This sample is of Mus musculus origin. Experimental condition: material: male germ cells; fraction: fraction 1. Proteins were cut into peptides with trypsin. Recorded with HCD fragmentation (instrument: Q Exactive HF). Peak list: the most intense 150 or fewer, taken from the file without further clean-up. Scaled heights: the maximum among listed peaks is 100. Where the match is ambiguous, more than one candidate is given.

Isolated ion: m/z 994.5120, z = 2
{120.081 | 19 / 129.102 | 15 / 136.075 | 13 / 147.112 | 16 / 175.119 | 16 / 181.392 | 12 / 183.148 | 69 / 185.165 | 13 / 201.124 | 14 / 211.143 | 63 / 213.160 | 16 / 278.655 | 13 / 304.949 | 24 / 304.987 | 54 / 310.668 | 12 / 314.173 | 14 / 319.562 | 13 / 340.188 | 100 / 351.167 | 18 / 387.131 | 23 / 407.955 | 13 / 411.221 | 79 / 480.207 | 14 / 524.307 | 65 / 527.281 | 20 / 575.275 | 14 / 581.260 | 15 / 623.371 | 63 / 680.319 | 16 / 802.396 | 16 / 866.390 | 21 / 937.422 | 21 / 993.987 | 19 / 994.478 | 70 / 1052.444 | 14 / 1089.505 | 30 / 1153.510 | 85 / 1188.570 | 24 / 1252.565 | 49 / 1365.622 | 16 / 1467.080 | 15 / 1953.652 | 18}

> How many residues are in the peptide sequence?
19 residues in total.

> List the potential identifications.
#1 VLPLEALVTDAGEVTEM[Oxidation]GK (99%)

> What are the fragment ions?
y1 = 147.112 | y3 = 351.167 | y4 = 480.207 | y5 = 581.260 | y6 = 680.319 | y8 = 866.390 | y9 = 937.422 | y10 = 1052.444 | y11 = 1153.510 | y12 = 1252.565 | y13 = 1365.622 | b2 = 213.160 | b6 = 623.371 | y1-H2O = 129.102 | y11-CH4SO = 1089.505 | y12-CH4SO = 1188.570 | a2 = 185.165 | PLEA internal = 411.221 | PLEAL internal = 524.307